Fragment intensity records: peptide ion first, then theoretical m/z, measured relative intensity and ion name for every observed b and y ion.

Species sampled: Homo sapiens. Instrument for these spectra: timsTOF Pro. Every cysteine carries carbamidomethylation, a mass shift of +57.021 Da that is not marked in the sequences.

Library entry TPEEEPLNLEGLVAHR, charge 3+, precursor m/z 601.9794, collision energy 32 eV
[
{298.19, 36} = y5++;
{383.21, 39} = y3+;
{457.19, 34} = b4+;
{482.28, 24} = y4+;
{504.78, 40} = y9++;
{586.24, 67} = b5+;
{595.37, 65} = y5+;
{652.39, 100} = y6+;
{683.29, 37} = b6+;
{781.43, 34} = y7+;
{796.37, 35} = b7+;
{851.94, 44} = y15++;
{894.52, 17} = y8+;
{910.42, 31} = b8+;
{1008.56, 3} = y9+
]

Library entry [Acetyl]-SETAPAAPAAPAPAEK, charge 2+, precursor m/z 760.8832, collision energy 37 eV
[
{259.09, 18} = b2+;
{276.16, 19} = y2+;
{360.14, 40} = b3+;
{431.18, 28} = b4+;
{444.25, 19} = y4+;
{515.28, 12} = y5+;
{528.23, 9} = b5+;
{599.27, 11} = b6+;
{612.34, 50} = y6+;
{670.30, 21} = b7+;
{683.37, 20} = y7+;
{754.41, 11} = y8+;
{767.36, 20} = b8+;
{838.39, 11} = b9+;
{851.46, 65} = y9+;
{909.43, 19} = b10+;
{922.50, 47} = y10+;
{993.54, 17} = y11+;
{1090.59, 100} = y12+;
{1161.63, 2} = y13+;
{1262.67, 19} = y14+
]

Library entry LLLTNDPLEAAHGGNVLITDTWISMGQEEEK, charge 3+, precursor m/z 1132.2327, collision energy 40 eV
[
{441.31, 47} = b4+;
{534.24, 9} = y4+;
{670.38, 54} = b6+;
{719.32, 68} = y6+;
{921.51, 63} = b18++;
{937.39, 78} = y8+;
{1080.07, 52} = b21++;
{1258.09, 34} = y23++;
{1363.16, 89} = y25++;
{1367.20, 57} = b26++;
{1420.67, 100} = y26++;
{1452.63, 43} = y12+;
{1624.79, 32} = b30++;
{1666.76, 18} = y14+
]

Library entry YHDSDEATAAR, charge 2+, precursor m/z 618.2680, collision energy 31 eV
[
{301.13, 90} = b2+;
{489.28, 58} = y5+;
{503.19, 100} = b4+;
{618.32, 40} = y6+;
{733.35, 79} = y7+;
{820.38, 93} = y8+;
{935.41, 48} = y9+;
{990.38, 63} = b9+
]

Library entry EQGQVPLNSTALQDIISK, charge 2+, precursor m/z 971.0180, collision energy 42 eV
[
{443.19, 98} = b4+;
{542.26, 100} = b5+;
{703.40, 92} = y6+;
{816.48, 48} = y7+;
{887.52, 66} = y8+;
{988.57, 84} = y9+;
{1189.64, 57} = y11+;
{1399.78, 54} = y13+
]

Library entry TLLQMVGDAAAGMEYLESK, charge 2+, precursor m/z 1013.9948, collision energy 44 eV
[
{363.19, 98} = y3+;
{456.28, 89} = b4+;
{476.27, 100} = y4+;
{587.32, 49} = b5+;
{686.39, 66} = b6+;
{956.44, 64} = y8+;
{1027.48, 40} = y9+;
{1128.57, 9} = b12+;
{1341.60, 69} = y13+
]